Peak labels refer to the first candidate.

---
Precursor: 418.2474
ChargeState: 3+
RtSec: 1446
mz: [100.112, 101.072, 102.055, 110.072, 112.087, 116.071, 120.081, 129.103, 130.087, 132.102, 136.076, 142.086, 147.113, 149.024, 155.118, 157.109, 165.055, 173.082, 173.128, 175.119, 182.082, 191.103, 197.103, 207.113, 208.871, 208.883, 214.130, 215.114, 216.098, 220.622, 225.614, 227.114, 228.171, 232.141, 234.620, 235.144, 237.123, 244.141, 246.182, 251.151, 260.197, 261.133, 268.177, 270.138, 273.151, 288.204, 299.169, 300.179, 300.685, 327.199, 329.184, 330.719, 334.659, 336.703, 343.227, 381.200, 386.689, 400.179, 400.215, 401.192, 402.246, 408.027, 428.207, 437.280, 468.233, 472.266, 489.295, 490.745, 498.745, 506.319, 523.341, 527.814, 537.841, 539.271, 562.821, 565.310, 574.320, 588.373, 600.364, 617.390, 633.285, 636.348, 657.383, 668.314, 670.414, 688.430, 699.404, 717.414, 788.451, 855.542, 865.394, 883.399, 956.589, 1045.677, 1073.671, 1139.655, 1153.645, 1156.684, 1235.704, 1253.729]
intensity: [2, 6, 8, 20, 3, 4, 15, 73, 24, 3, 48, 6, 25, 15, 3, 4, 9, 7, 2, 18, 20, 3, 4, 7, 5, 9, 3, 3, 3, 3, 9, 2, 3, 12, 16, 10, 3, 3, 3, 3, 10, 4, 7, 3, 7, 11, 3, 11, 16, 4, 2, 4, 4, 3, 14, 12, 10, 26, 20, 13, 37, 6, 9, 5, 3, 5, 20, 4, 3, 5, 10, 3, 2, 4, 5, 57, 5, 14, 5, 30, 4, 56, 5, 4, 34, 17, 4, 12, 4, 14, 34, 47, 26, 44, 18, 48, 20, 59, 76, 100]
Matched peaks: 112.09: R-NH3 immonium, 120.08: F immonium, 136.08: Y immonium, 157.11: y1-H2O, 175.12: y1, 268.18: b2-NH3, 288.20: y2, 300.69: b5-NH3(2+), 402.25: y3, 472.27: b4-NH3, 489.30: b4, 562.82: y9(2+), 565.31: y4, 600.36: b5-NH3, 617.39: b5, 636.35: y5, 670.41: b6-H2O, 688.43: b6
Possible identities: {"KRFGKAYNLR": "firm, 99%"}
Mods: none; Backbone bonds with an ion: 7 of 9; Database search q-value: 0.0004; Taxon: Homo sapiens; Stretches of unproven order: R2-G4
Further peaks fit a co-eluting peptide: SRHSAESQILK (3+), giving 147.11: y1, 244.14: b2, 260.20: y2, 381.20: b3, 468.23: b4, 539.27: b5, 588.37: y5, 668.31: b6, 717.41: y6, 788.45: y7, 883.40: b8

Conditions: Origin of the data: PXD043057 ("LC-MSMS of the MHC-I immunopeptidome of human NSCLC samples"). Derived from Homo sapiens. Experimental condition: material: lung tumor tissue; clinical group: non-small cell lung carcinoma; extract: MHC class I immunoprecipitation (W6/32), eluted peptides. Digestion enzyme: none used. What were the spectra measured on? orbitrap.